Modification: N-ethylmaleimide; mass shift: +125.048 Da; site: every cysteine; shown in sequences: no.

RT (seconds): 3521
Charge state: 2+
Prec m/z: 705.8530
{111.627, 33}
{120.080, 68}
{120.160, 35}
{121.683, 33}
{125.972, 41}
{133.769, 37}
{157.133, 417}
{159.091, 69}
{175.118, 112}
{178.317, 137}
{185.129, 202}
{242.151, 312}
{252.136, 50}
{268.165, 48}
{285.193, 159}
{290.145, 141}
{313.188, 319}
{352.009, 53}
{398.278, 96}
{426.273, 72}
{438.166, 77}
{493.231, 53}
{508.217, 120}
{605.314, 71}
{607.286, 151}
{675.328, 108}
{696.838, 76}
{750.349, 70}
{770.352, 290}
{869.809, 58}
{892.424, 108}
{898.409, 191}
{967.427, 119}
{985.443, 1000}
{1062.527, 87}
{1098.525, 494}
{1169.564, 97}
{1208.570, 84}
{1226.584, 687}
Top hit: AIGALSQYVW[+31.9898]DR - 0.90
Mods: dioxidation on W10 | Formula: C63H95N17O20 | Cleavages seen: 10 of 11 | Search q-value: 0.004 | Observed mass: 1409.691 Da | Residues whose order the peaks leave open: A1-I2
Assignments: y1 175.118 | y2 290.145 | y3 508.217 | y4 607.286 | y5 770.352 | y6 898.409 | y7 985.443 | y8 1098.525 | y9 1169.564 | y10 1226.584 | b2 185.129 | b3 242.151 | b4 313.188 | b5 426.273 | y7-H2O 967.427 | y10-H2O 1208.570 | a2 157.133 | a4 285.193 | a5 398.278 | W immonium 159.091

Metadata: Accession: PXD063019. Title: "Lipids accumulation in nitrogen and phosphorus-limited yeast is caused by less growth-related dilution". Organisms in this study: Yarrowia lipolytica and Rhodotorula toruloides. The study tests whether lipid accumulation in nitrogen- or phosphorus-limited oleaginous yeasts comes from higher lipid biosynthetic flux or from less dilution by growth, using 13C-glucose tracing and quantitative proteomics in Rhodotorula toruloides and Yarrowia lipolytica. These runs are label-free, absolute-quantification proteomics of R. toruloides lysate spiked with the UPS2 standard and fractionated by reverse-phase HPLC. Recorded for this sample: strain: IFO0880; material: cells; method: label-free data-dependent acquisition, Orbitrap Fusion Lumos. The peptides come from proteins digested with trypsin. Peptide fragmentation: HCD.